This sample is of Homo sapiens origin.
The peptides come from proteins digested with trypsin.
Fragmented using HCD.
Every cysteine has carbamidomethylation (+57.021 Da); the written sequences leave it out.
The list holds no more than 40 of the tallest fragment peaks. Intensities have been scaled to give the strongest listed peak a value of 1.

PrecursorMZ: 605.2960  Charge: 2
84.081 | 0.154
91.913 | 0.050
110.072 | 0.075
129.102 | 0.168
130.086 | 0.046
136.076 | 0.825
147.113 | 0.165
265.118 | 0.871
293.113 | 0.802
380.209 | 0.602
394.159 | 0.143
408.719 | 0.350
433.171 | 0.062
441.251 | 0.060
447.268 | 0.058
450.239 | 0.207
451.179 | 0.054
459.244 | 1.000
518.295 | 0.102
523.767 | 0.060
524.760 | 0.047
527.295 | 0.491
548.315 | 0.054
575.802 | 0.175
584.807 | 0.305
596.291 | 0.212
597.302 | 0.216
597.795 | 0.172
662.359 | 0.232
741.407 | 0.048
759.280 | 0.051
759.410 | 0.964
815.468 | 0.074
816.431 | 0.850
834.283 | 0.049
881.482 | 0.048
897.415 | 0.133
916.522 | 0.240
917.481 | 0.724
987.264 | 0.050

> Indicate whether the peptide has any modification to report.
None.

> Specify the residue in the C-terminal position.
Lysine (K).

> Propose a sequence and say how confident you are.
YETGPGGTSRGK
Assignment confidence: 99%

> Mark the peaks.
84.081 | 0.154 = imm. K-NH3
91.913 | 0.050 = ?
110.072 | 0.075 = ?
129.102 | 0.168 = y1-H2O+
130.086 | 0.046 = y1-NH3+
136.076 | 0.825 = imm. Y
147.113 | 0.165 = y1+
265.118 | 0.871 = a2+
293.113 | 0.802 = b2+
380.209 | 0.602 = y8++
394.159 | 0.143 = b3+
408.719 | 0.350 = y9++
433.171 | 0.062 = b4-H2O+
441.251 | 0.060 = ?
447.268 | 0.058 = y4+
450.239 | 0.207 = y10-H2O++
451.179 | 0.054 = b4+
459.244 | 1.000 = y10++
518.295 | 0.102 = ?
523.767 | 0.060 = y11++
524.760 | 0.047 = ?
527.295 | 0.491 = ?
548.315 | 0.054 = y5+
575.802 | 0.175 = ?
584.807 | 0.305 = ?
596.291 | 0.212 = parent-H2O++
597.302 | 0.216 = ?
597.795 | 0.172 = ?
662.359 | 0.232 = y7+
741.407 | 0.048 = y8-H2O+
759.280 | 0.051 = ?
759.410 | 0.964 = y8+
815.468 | 0.074 = ?
816.431 | 0.850 = y9+
834.283 | 0.049 = ?
881.482 | 0.048 = ?
897.415 | 0.133 = ?
916.522 | 0.240 = ?
917.481 | 0.724 = y10+
987.264 | 0.050 = ?